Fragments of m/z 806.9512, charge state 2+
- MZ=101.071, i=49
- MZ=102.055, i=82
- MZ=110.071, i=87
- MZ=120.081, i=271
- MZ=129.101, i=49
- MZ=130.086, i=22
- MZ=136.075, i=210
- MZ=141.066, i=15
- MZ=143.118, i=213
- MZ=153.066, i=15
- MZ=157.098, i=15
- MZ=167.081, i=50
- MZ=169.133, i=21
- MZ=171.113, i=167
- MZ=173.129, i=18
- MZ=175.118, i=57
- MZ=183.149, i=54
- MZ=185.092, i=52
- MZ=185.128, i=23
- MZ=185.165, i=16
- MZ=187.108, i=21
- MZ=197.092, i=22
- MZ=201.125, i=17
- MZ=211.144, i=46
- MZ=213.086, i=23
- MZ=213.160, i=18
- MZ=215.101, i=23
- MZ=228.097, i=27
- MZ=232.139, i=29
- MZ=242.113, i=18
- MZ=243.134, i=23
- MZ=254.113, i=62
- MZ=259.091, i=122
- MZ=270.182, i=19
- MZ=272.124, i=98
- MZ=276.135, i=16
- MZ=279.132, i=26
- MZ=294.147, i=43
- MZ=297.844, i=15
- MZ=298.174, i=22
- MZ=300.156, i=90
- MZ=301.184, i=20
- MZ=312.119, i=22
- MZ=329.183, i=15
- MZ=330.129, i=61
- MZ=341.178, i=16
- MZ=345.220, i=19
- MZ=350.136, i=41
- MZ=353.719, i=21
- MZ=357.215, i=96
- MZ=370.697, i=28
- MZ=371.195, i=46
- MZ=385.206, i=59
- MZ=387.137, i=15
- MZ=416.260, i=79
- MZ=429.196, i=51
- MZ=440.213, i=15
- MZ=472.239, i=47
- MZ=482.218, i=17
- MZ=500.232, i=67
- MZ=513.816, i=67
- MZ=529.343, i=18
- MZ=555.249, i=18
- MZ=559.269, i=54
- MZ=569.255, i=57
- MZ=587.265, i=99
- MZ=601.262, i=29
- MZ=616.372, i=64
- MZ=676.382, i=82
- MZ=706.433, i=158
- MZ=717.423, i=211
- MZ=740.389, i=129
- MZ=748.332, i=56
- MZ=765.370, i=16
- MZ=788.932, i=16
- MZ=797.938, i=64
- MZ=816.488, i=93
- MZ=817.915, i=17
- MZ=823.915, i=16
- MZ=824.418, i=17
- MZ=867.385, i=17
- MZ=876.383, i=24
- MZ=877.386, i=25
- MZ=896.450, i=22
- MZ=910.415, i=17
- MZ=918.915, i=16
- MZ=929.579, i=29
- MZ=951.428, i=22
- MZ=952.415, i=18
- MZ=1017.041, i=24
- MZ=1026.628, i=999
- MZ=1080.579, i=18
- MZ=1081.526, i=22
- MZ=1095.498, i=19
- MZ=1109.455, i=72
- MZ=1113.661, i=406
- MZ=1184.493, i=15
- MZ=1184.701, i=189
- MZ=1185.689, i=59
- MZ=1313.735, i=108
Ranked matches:
  GLEEASPLVTSIALGR | very high
Mods: none
Chemical formula: C70H121N19O24
Calculated mass: 1611.8832 Da
Mass error: +2.9 ppm
Bonds covered: 14 of 15
Protein's organism: Homo sapiens
Precursor neutral mass: 1611.888 Da
Order taken from the database: G1-L2
Peak labels: 1026.628 = y10, 1113.661 = y11, 143.118 = a2, 717.423 = y7, 1184.701 = y12, 171.113 = b2, 259.091 = int. EE, 1313.735 = y13, 587.265 = b6, 816.488 = y8, 300.156 = b3, 102.055 = immonium E, 416.260 = y4, 500.232 = b5, 513.816 = y10²⁺, 797.938 = p-H2O²⁺, 616.372 = y6, 330.129 = int. EEA, 569.255 = b6-H2O, 175.118 = y1, 559.269 = a6, 183.149 = int. PL-CO, 185.092 = int. SP, 429.196 = b4, 167.081 = int. SP-H2O, 472.239 = a5, 211.144 = int. PL, 232.139 = y2, 929.579 = y9, 185.128 = int. IA, 243.134 = int. LE, 298.174 = int. SPL, 312.119 = int. EEA-H2O, 345.220 = y3, 173.129 = int. VT-CO, 213.160 = int. LV, 529.343 = y5, 482.218 = b5-H2O, 201.125 = int. VT, 185.165 = int. LV-CO, 157.098 = int. SP-CO

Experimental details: This one is from Homo sapiens. Sample conditions: fraction: 01. Proteolytic enzyme: trypsin. The fragments were produced by HCD.